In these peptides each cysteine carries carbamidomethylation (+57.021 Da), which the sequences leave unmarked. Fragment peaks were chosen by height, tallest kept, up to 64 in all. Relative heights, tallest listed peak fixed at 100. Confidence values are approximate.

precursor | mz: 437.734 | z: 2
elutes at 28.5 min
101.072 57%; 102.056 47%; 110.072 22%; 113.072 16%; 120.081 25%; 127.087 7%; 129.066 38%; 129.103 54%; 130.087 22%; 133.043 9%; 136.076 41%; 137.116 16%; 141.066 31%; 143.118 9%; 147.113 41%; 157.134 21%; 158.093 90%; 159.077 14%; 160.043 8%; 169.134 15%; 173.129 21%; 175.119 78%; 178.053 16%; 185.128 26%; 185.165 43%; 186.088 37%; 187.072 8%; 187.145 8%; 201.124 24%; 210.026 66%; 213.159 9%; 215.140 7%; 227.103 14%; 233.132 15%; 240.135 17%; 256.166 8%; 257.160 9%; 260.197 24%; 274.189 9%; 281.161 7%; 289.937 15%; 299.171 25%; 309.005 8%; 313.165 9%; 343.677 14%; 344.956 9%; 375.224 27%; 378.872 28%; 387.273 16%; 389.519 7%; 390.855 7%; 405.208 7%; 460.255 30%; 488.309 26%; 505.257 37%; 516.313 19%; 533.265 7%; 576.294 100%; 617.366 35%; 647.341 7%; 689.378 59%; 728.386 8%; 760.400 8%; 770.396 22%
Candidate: NALAACVR, 99%
Mods: only the fixed ones
Elemental formula: C35H63N13O11S
Backbone bonds with an ion: 5 of 7
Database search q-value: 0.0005
From protein: Dihydroxyacetone phosphate acyltransferase (GNPAT, O15228)
Location: 630-637
What each peak is:
- y(1), 175.119
- y(2), 274.189
- y(4), 505.257
- y(5), 576.294
- y(6), 689.378
- b(2), 186.088
- b(3), 299.171
- y(2)-NH3, 257.160
- b(3)-H2O, 281.161
- a(2), 158.093
- int. ALA, 256.166
- C(cam) immonium, 133.043

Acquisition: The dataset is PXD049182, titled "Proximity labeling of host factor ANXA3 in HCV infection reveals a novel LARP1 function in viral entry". Sample details: organism: Homo sapiens; hepatitis C virus; strain: Huh7.5; material: cell lysate streptavidin pull-down; extract: biotinylated proteins, streptavidin enrichment, in-gel trypsin digest. Proteolysis was carried out with trypsin. Fragmentation by HCD; spectra measured on Q Exactive.